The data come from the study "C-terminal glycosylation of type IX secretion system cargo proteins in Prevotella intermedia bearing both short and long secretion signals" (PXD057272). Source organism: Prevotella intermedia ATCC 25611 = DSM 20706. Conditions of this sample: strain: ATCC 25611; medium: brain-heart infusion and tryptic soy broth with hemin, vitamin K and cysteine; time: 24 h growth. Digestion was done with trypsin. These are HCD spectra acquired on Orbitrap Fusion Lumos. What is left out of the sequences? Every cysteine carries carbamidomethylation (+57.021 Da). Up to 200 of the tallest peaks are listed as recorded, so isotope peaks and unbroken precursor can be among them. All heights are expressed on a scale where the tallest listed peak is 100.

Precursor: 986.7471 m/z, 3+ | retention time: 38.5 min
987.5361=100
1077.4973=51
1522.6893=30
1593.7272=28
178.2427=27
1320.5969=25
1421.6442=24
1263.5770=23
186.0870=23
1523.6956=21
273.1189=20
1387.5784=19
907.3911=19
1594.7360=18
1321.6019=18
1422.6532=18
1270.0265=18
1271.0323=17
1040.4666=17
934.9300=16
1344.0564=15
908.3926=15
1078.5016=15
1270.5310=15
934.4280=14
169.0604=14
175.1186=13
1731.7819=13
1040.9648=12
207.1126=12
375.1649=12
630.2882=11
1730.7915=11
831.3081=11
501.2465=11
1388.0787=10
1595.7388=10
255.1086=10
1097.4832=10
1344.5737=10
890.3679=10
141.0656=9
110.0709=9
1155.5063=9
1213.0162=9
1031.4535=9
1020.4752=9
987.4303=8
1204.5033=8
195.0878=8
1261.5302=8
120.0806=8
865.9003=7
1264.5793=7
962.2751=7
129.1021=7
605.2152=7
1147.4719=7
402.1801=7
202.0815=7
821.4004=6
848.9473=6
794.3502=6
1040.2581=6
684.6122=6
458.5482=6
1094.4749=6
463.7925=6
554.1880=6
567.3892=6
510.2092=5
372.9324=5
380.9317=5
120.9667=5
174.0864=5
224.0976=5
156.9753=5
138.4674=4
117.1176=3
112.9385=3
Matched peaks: {"175.1186": "y1 +R", "501.2465": "y3 +YY", "630.2882": "y4 +E", "907.3911": "y6 +NY", "1020.4752": "y7 +L", "1077.4973": "y8 +G", "1263.5770": "y9 +W", "1320.5969": "y10 +G", "1421.6442": "y11 +T", "1522.6893": "y12 +T", "1593.7272": "y13 +A", "1730.7915": "y14 +H", "865.9003": "y14^2", "934.4280": "y15^2 +H", "1040.4666": "y17^2 +PD", "1097.4832": "y18^2 +N", "1270.0265": "y21^2 +DDD", "186.0870": "b2 +AN", "273.1189": "b3 +S", "890.3679": "y6-NH3", "1031.4535": "y17-H2O^2", "169.0604": "b2-NH3", "255.1086": "b3-H2O", "402.1801": "b4-H2O", "174.0864": "int. NS-CO", "202.0815": "int. NS", "110.0709": "imm(H)", "120.0806": "imm(F)", "908.3926": "y6 iso1", "934.9300": "y15^2 iso1", "1040.9648": "y17^2 iso1", "1078.5016": "y8 iso1", "1264.5793": "y9 iso1", "1270.5310": "y21^2 iso1", "1271.0323": "y21^2 iso2", "1321.6019": "y10 iso1", "1422.6532": "y11 iso1", "1523.6956": "y12 iso1", "1594.7360": "y13 iso1", "1595.7388": "y13 iso2", "1731.7819": "y14 iso1"}
Leading candidate: ANSFDDDNPDHHATTGWGLNYEYYR
Reliability: 0.99
Mods: none
Molecular formula: C130H172N36O45
Monoisotopic mass: 2957.2277 Da
Mass error: -2.8 ppm
Neutral mass: 2957.219 Da
Order not shown by the fragments: A1-N2, P9-D10, N20-Y21